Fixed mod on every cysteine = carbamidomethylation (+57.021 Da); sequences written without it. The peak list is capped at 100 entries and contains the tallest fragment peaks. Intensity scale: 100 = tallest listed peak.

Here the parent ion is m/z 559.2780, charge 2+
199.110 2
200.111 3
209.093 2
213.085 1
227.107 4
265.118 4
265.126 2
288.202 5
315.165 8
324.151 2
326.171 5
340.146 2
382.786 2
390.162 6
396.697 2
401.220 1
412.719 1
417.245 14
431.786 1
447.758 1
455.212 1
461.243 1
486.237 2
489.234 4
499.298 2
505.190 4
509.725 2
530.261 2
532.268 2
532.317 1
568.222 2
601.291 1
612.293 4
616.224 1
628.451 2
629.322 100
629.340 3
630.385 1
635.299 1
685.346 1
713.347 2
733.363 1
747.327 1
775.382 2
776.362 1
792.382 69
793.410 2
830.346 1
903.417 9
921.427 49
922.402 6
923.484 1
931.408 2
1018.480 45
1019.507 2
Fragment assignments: int. PD at 213.085; y2 at 288.202; y5^2 at 315.165; b3 at 326.171; int. PEY at 390.162; y6^2 at 396.697; y3 at 417.245; int. PDEL at 455.212; b4 at 489.234; int. EYPD at 505.190; y4 at 532.268; y5-NH3 at 612.293; y5 at 629.322; y6 at 792.382; b7 at 830.346; y7-H2O at 903.417; y7 at 921.427; y8 at 1018.480
Rank 1: VPEYPDELR, 99%
Molecular formula: C50H76N12O17
Precursor error: -3.3 ppm
Share of listed intensity explained: 83%
Backbone bonds with an ion: 7 of 8
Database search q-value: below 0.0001
Protein: Zona pellucida sperm-binding protein 4 (ZP4, Q9BH11)
Location: 26-34
Residues whose order the peaks leave open: L8-R9

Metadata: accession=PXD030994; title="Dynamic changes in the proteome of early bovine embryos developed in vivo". The origin of the sample is Bos taurus. Experimental condition: strain: Holstein (donor dams); material: pooled embryos; setting: developed in vivo; time: 8-12 cell stage. The digestion used trypsin. Mass spectrometer: timsTOF Pro.